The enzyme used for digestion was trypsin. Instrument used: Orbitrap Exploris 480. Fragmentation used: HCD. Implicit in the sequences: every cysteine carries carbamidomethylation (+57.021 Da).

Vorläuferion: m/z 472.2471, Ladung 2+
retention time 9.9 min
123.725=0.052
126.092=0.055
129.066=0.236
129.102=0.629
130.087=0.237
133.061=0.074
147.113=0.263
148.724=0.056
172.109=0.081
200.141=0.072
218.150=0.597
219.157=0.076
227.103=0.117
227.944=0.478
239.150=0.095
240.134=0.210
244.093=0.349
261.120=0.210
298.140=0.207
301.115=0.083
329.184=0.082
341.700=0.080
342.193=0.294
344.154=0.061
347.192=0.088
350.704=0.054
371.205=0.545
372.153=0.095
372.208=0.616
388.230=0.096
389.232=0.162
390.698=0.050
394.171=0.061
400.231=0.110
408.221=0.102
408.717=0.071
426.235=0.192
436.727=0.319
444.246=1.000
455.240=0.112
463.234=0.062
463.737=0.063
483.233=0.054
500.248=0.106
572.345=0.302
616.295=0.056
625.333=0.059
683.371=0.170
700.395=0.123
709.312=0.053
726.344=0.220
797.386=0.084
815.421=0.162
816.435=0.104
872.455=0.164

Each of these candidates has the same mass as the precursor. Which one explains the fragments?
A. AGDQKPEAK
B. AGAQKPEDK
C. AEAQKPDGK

Answer: A

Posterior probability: 99%
Fragment assignments: 129.066 [b2+], 129.102 [y1-H2O+], 130.087 [y1-NH3+], 147.113 [y1+], 200.141 [y2-H2O+], 218.150 [y2+], 227.103 [int PE], 244.093 [b3+], 298.140 [int PEA], 301.115 [int GDQ], 329.184 [y3-H2O+], 341.700 [y6-H2O++], 342.193 [y6-NH3++], 344.154 [a4+], 347.192 [y3+], 350.704 [y6++], 372.153 [b4+], 408.221 [y7++], 426.235 [y4-H2O+], 436.727 [y8++], 444.246 [y4+], 463.737 [parent-NH3++], 500.248 [b5+], 572.345 [y5+], 683.371 [y6-NH3+], 700.395 [y6+], 709.312 [b7-NH3+], 726.344 [b7+], 797.386 [b8+], 815.421 [y7+], 872.455 [y8+]